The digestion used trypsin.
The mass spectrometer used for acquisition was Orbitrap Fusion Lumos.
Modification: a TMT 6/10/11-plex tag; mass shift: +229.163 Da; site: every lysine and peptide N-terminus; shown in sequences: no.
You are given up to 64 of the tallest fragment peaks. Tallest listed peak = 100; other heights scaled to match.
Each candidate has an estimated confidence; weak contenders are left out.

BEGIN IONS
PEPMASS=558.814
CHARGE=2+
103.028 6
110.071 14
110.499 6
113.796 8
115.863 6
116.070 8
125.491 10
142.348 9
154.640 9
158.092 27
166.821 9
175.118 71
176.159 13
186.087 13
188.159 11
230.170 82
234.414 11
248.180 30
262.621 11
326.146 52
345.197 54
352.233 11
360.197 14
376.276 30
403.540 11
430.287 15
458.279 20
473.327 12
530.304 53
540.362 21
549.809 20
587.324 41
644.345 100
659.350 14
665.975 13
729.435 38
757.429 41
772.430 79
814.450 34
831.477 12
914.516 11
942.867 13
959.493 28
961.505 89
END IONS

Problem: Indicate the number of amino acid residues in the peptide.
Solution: It has 8 residues.

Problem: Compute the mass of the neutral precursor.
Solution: 1115.613 Da [(m/z − 1.00728) × 2].

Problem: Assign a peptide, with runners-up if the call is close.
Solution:
1. DLEGLGQR (near certain, 99%)

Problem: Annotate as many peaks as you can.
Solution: y1 (175.118); y3 (360.197); y5 (530.304); y6 (659.350); y7 (772.430); b1 (345.197); b2 (458.279); b3 (587.324); b4 (644.345); b5 (757.429); b6 (814.450); y1-NH3 (158.092); a2 (430.287); a5 (729.435); prec-H2O(2+) (549.809); int. GQ (186.087); whole tag (230.170)